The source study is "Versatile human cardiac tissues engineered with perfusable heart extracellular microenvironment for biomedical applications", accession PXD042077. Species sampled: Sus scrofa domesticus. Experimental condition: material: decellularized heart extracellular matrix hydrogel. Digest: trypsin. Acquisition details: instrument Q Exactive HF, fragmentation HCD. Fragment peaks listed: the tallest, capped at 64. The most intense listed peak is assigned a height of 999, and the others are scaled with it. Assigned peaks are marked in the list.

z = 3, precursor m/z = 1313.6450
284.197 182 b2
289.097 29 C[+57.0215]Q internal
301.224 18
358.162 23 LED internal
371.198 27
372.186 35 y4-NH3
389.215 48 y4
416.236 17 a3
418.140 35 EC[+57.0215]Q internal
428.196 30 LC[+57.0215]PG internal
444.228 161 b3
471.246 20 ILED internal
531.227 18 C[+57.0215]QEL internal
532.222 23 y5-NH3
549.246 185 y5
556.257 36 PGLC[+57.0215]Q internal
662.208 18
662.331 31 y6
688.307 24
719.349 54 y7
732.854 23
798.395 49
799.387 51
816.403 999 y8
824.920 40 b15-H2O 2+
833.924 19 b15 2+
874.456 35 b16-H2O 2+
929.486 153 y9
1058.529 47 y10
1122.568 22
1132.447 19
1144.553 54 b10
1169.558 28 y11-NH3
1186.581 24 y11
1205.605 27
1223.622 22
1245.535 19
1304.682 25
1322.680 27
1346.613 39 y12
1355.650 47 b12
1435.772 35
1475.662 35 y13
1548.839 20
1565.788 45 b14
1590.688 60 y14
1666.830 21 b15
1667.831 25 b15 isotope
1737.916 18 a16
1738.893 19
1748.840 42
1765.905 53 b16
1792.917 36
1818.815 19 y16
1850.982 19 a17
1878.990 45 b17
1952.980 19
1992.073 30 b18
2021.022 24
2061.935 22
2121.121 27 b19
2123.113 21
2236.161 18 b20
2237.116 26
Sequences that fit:
1. [+57.0215]-ILC[+57.0215]PGGEGFRPNPITVILEDIDEC[+57.0215]QELPGLC[+57.0215]QGGK 0.70